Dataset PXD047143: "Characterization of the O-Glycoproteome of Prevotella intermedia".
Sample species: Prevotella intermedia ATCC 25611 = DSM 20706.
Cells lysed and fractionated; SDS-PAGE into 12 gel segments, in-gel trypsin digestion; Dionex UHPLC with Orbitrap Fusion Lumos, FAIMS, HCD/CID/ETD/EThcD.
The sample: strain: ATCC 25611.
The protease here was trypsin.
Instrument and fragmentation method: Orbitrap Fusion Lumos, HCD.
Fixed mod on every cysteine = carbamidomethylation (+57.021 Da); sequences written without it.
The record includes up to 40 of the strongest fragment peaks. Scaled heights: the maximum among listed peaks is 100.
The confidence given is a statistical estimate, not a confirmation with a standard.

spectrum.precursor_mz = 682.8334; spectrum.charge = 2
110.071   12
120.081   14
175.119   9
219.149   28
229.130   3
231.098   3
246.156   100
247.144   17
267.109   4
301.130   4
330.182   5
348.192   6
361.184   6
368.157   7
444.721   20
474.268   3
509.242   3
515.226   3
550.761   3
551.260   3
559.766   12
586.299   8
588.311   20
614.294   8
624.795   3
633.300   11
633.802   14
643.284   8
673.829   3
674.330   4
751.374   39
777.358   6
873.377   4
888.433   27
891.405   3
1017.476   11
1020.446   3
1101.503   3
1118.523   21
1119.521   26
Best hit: VFTEHYNIDAR, probability 99%
Modifications: none; Monoisotopic mass: 1363.6521 Da; Precursor mass error: +0.1 ppm; Intensity explained: 96%; Residues the ladder does not order: none
Ion assignments: 110.071 -> immonium H; 120.081 -> immonium F; 175.119 -> y1; 219.149 -> a2; 231.098 -> int TE; 246.156 -> y2; 247.144 -> b2; 267.109 -> int EH; 301.130 -> int HY; 330.182 -> b3-H2O; 348.192 -> b3; 361.184 -> y3; 368.157 -> int TEH; 444.721 -> y7 2+; 474.268 -> y4; 509.242 -> y8 2+; 515.226 -> int FTEH; 550.761 -> y9-H2O 2+; 551.260 -> y9-H2O 2+ M+1; 559.766 -> y9 2+; 586.299 -> a5; 588.311 -> y5; 614.294 -> b5; 633.300 -> y10 2+; 633.802 -> y10 2+ M+1; 673.829 -> p-H2O 2+; 674.330 -> p-H2O 2+ M+1; 751.374 -> y6; 777.358 -> b6; 888.433 -> y7; 891.405 -> b7; 1017.476 -> y8; 1101.503 -> b9-H2O; 1118.523 -> y9; 1119.521 -> b9